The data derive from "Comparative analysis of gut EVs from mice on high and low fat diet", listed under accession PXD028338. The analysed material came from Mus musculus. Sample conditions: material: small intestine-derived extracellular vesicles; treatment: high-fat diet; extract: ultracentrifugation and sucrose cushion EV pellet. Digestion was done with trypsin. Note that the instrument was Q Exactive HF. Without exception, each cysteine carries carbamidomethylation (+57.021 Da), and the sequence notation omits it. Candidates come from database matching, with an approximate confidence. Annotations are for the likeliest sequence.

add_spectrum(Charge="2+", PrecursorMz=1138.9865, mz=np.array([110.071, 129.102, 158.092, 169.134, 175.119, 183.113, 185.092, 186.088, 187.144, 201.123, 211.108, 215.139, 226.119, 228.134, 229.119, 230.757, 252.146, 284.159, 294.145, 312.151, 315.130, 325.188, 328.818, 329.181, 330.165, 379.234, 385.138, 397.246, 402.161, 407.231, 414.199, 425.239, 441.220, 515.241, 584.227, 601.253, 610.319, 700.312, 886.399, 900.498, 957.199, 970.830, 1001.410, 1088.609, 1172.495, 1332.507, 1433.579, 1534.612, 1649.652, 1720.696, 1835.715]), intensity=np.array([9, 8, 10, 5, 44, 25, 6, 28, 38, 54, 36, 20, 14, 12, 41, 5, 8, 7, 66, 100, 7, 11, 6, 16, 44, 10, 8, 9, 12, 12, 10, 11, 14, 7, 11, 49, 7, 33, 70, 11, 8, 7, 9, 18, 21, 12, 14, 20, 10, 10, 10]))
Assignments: y1 at 175.119; y3 at 441.220; y4 at 601.253; y5 at 700.312; y6 at 886.399; y7 at 1001.410; y9 at 1172.495; y10 at 1332.507; y11 at 1433.579; y12 at 1534.612; y13 at 1649.652; y14 at 1720.696; b2 at 229.119; b3 at 330.165; y1-NH3 at 158.092; y4-NH3 at 584.227; b2-H2O at 211.108; b3-H2O at 312.151; b4-H2O at 425.239; b6-H2O at 610.319; a2 at 201.123; NA internal at 186.088; TI-CO internal at 187.144; TI internal at 215.139; IN internal at 228.134; TIN internal at 329.181; NADT internal at 402.161; INAD internal at 414.199; immonium H at 110.071
What it could be:
#1 EVTINADTTCGNDWVCEHR [99%]
PTMs: only the fixed ones
Chemical formula: C92H141N29O35S2
Calculated monoisotopic mass: 2275.9586 Da
Explained intensity: 74%
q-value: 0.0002